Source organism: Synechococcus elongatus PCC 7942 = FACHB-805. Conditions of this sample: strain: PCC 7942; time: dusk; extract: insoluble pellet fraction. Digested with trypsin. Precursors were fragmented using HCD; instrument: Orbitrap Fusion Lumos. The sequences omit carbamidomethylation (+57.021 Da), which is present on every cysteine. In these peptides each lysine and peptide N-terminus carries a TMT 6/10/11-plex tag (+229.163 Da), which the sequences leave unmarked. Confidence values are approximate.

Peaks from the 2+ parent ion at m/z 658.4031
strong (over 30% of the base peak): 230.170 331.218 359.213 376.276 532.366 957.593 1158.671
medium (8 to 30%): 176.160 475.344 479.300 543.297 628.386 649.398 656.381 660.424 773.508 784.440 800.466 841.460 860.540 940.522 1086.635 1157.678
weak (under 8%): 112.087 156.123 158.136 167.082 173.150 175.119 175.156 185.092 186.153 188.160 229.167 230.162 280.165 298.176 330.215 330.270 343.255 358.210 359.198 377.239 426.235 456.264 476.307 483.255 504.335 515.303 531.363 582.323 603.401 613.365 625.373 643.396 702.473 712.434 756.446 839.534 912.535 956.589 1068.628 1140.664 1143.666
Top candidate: EPSLQGVK
ID confidence: firm, 99%
Modifications: only the fixed ones | Molecular formula: C53[13C]8H104N12[15N]2O17 | Precursor error: +0.3 ppm | Bonds covered: 7 of 7 | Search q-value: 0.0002
Labelled peaks: [(376.276, "y1"), (475.344, "y2"), (532.366, "y3"), (660.424, "y4"), (773.508, "y5"), (860.540, "y6"), (957.593, "y7"), (479.300, "y7++"), (359.213, "b1"), (456.264, "b2"), (543.297, "b3"), (656.381, "b4"), (784.440, "b5"), (841.460, "b6"), (940.522, "b7"), (643.396, "y4-NH3"), (331.218, "a1"), (515.303, "a3"), (628.386, "a4"), (756.446, "a5"), (912.535, "a7"), (649.398, "parent-H2O++"), (167.082, "internal-PS-H2O"), (185.092, "internal-PS"), (280.165, "internal-PSL-H2O"), (298.176, "internal-PSL"), (426.235, "internal-PSLQ"), (483.255, "internal-PSLQG"), (582.323, "internal-PSLQGV"), (230.170, "tag ion")]